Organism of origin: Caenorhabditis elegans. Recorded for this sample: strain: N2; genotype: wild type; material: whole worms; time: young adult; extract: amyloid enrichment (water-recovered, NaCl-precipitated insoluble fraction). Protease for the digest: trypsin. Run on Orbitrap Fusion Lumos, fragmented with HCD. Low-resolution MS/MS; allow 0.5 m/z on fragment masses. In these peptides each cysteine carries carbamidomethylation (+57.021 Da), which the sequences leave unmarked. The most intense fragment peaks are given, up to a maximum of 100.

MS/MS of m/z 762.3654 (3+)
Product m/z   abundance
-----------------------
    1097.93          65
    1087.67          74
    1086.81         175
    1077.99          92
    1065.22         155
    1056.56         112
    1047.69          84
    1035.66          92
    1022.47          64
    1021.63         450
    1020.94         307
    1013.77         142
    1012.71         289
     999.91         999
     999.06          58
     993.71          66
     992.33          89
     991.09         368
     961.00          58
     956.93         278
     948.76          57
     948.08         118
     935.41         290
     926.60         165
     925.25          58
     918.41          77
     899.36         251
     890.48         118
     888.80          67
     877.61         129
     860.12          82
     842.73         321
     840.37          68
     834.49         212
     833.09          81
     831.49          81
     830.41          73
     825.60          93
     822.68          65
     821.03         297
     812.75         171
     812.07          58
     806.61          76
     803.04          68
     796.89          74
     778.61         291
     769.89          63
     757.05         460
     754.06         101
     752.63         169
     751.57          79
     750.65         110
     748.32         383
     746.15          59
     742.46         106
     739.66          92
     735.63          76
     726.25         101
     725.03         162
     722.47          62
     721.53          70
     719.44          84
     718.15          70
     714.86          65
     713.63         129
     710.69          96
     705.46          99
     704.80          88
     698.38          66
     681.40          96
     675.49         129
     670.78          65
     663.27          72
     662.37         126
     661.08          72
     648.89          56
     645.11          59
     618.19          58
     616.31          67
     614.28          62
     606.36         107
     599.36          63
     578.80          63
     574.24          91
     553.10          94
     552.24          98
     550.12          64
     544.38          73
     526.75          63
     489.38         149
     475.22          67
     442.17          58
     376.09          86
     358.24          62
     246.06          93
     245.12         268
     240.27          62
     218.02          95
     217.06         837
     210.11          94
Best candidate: no reliable match
Measured neutral mass: 2284.074 Da